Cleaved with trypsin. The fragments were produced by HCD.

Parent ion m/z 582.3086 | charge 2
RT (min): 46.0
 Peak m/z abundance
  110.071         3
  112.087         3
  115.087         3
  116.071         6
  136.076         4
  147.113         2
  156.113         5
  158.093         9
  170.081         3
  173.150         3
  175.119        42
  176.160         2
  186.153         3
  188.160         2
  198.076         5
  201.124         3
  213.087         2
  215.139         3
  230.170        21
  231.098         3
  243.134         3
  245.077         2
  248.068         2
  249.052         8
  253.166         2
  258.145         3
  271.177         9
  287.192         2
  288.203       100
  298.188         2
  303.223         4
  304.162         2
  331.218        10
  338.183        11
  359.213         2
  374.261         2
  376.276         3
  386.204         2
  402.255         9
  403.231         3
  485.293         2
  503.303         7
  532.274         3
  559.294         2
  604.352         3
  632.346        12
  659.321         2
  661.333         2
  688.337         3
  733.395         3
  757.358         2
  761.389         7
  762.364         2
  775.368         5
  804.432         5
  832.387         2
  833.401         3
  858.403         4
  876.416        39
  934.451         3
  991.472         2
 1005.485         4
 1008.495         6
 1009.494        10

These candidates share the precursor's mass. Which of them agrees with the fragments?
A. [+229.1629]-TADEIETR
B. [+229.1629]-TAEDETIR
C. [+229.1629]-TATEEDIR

C. Number of matched b and y ions: 5 for A, 8 for B and 12 for C.

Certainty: 99%
Peaks accounted for:
mz,ion
112.087,imm(R-NH3)
158.093,y1-NH3
175.119,y1
213.087,internal TE-H2O
230.170,cleaved tag
231.098,internal TE
245.077,internal ED
271.177,y2-NH3
288.203,y2
303.223,a1
331.218,b1
374.261,a2
386.204,y3-NH3
402.255,b2
403.231,y3
485.293,b3-H2O
503.303,b3
532.274,y4
604.352,a4
632.346,b4
733.395,a5
761.389,b5
762.364,y6
833.401,y7
858.403,b6-H2O
876.416,b6